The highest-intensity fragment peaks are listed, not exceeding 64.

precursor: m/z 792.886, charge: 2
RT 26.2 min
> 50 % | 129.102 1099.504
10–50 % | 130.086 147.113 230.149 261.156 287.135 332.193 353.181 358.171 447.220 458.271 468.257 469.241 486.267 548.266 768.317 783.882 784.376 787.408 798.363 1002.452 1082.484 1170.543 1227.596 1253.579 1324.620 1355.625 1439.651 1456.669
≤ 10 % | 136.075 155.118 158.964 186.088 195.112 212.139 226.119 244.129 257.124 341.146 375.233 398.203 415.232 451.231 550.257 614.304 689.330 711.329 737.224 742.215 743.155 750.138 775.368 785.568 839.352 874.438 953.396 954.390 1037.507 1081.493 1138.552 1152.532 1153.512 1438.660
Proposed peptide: KTGQAPGFSYTDANK
Confidence: 0.99
Close rivals: none close
Formula: C69H105N19O24; Bond coverage: 12 of 14; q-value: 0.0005; From protein: Cytochrome c (CYCS, P62894); Protein positions: 40-54; Order taken from the database: G3-Q4, G7-F8
Ions assigned: 129.102 -> y1-H2O, 130.086 -> y1-NH3, 136.075 -> immonium Y, 147.113 -> y1, 186.088 -> GQ internal, 212.139 -> b2-H2O, 226.119 -> APG internal, 230.149 -> b2, 244.129 -> y2-NH3, 257.124 -> GQA internal, 261.156 -> y2, 287.135 -> TGQ internal, 332.193 -> y3, 358.171 -> TGQA internal, 398.203 -> b4-NH3, 415.232 -> b4, 447.220 -> y4, 458.271 -> a5, 468.257 -> b5-H2O, 469.241 -> b5-NH3, 486.267 -> b5, 548.266 -> y5, 550.257 -> y10 2+, 711.329 -> y6, 783.882 -> prec-H2O 2+, 784.376 -> prec-NH3 2+, 787.408 -> b8, 798.363 -> y7, 874.438 -> b9, 1002.452 -> y9, 1037.507 -> b10, 1081.493 -> y10-H2O, 1082.484 -> y10-NH3, 1099.504 -> y10, 1138.552 -> b11, 1152.532 -> y11-H2O, 1153.512 -> y11-NH3, 1170.543 -> y11, 1253.579 -> b12, 1324.620 -> b13, 1355.625 -> y13, 1438.660 -> b14, 1439.651 -> y14-NH3, 1456.669 -> y14

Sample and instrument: Organism: Homo sapiens. Sample conditions: strain: HEK293T; material: cells; extract: GST-linear TUBE pulldown, in-gel tryptic digest. Protease for the digest: trypsin. Data were collected with HCD fragmentation on Q Exactive.